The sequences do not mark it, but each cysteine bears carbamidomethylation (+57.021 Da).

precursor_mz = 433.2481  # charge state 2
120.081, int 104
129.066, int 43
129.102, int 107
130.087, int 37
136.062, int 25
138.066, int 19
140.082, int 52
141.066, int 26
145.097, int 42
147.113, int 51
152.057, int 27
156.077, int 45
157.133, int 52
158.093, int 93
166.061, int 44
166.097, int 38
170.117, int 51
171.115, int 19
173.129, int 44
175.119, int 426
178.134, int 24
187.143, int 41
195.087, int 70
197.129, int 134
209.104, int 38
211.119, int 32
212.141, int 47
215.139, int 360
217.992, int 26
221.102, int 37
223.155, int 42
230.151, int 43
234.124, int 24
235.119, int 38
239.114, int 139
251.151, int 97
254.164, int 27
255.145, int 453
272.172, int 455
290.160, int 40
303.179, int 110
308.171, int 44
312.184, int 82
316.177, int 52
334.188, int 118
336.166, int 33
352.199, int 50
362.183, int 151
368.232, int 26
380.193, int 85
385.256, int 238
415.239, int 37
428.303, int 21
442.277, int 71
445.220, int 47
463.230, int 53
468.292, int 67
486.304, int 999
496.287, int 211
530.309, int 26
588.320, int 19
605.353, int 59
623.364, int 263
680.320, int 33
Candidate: ELHTIPR
Confidence in the match: very strong, 99%
Next best: n/a
Elemental formula: C38H64N12O11
Precursor mass error: -0.1 ppm
Matched intensity: 68%
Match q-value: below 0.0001
Residues the ladder does not order: E1-L2
Explained peaks: y1 (175.119); y2 (272.172); y3 (385.256); y4 (486.304); y5 (623.364); y5(2+) (312.184); b3 (380.193); y1-NH3 (158.093); y2-H2O (254.164); y2-NH3 (255.145); y3-NH3 (368.232); y4-H2O (468.292); y5-H2O (605.353); y5-H2O(2+) (303.179); b3-H2O (362.183); b4-H2O (463.230); a2 (215.139); a3 (352.199); int(HT-CO) (211.119); int(HT-H2O) (221.102); int(LH-CO) (223.155); int(HT) (239.114); int(LH) (251.151)

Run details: The study's record names Candida albicans and Proteus mirabilis HI4320. Conditions of this sample: strain: HI4320; medium: KBM cell culture medium; treatment: none (unconditioned medium); time: 5 h. Proteins were subjected to digestion with trypsin. Measured on Q Exactive HF.